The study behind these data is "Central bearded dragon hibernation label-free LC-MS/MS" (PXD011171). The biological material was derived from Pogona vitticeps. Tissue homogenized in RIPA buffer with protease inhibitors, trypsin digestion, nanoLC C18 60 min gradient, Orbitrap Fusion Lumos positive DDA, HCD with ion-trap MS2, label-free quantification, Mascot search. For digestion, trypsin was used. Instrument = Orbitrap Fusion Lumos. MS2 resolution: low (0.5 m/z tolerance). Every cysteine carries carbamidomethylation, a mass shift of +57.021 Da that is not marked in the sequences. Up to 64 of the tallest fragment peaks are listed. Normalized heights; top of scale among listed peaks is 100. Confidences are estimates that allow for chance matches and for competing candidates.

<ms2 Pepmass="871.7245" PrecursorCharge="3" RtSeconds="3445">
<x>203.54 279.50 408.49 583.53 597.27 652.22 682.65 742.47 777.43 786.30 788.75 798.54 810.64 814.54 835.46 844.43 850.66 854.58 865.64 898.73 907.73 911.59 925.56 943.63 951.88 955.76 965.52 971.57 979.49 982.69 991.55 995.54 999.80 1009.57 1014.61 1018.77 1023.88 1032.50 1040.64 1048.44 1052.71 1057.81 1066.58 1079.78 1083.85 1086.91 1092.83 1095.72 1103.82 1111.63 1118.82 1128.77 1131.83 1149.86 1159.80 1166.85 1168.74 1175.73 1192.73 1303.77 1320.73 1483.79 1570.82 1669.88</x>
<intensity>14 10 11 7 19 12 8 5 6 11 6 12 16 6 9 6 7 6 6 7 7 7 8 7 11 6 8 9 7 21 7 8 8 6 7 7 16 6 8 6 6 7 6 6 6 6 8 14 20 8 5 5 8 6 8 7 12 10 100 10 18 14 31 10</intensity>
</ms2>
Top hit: MM(ox)ECGSTMVSYQPLGDKVNFFR, probability 0.50; alternatively M(ox)MECGSTMVSYQPLGDKVNFFR, probability 0.50
Protein's organism: Pogona vitticeps
Peak annotations (first sequence): 583.53 y4, 682.65 y5, 810.64 y6, 925.56 y7, 982.69 y8, 1095.72 y9, 1192.73 y10, 1320.73 y11, 1483.79 y12, 742.47 y12++, 1570.82 y13, 786.30 y13++, 1669.88 y14, 835.46 y14++, 951.88 y16++, 1023.88 y18++, 1103.82 y19++, 965.52 y8-NH3, 1175.73 y10-NH3, 1303.77 y11-NH3, 652.22 y11-H2O++, 1014.61 y18-H2O++, 597.27 a5 or y10++